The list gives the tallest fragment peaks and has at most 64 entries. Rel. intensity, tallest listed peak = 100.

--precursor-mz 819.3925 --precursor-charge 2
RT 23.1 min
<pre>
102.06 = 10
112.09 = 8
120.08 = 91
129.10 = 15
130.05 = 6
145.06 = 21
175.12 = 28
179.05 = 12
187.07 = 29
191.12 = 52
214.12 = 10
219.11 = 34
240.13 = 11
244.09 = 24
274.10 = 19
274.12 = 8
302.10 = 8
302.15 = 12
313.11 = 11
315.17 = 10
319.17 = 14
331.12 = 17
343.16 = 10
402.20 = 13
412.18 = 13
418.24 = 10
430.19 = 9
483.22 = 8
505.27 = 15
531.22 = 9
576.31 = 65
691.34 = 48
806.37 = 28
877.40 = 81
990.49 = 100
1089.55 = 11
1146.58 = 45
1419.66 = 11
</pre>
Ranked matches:
  AFSGEGVIADDASVGSR (very high, 99%)
Mods: none
Intensity explained: 88%
Bond coverage: 12 of 16
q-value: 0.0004
What each peak is:
* 102.06 = immonium E
* 112.09 = immonium R-NH3
* 120.08 = immonium F
* 145.06 = internal SG
* 175.12 = y(1)
* 187.07 = internal GE
* 191.12 = a(2)
* 219.11 = b(2)
* 244.09 = internal GEG
* 274.10 = internal SGE
* 302.10 = internal ADD
* 302.15 = y(3)-NH3
* 315.17 = internal ASVG
* 319.17 = y(3)
* 331.12 = internal SGEG
* 343.16 = internal GEGV
* 418.24 = y(4)
* 505.27 = y(5)
* 531.22 = b(6)-H2O
* 576.31 = y(6)
* 691.34 = y(7)
* 806.37 = y(8)
* 877.40 = y(9)
* 990.49 = y(10)
* 1089.55 = y(11)
* 1146.58 = y(12)
* 1419.66 = y(15)

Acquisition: Proteins were cut into peptides with trypsin. The instrument used was Q Exactive.